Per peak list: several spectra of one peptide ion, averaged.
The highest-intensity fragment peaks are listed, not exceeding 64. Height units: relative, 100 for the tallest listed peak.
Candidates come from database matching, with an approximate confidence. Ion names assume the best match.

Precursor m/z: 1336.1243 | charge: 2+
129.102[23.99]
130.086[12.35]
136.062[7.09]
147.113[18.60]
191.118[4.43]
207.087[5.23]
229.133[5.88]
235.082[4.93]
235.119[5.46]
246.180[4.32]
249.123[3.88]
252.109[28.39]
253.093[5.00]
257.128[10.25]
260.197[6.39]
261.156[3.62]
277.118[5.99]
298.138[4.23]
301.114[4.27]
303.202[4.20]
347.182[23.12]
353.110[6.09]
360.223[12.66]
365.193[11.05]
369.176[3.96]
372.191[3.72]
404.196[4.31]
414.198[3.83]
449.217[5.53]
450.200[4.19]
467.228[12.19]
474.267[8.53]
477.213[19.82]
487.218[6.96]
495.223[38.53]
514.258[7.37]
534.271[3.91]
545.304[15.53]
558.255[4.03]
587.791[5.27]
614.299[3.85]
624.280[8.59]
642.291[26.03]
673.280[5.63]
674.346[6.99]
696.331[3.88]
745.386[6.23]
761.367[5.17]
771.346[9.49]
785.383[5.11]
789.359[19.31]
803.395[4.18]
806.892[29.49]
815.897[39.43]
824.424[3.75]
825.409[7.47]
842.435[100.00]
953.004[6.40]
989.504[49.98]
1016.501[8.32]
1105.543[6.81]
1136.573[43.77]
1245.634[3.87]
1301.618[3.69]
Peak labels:
ion	m/z
y1-H2O	129.102
y1-NH3	130.086
y1	147.113
b2-NH3	235.082
b2	252.109
y2	260.197
b3-H2O	347.182
b3	365.193
y11-H2O	1016.501
Assignment: HNLPHNSLNFVFH(ph)GGSGSTAQEIK, 0.60

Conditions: The biological source of the sample is Escherichia coli. Fragmentation used: HCD.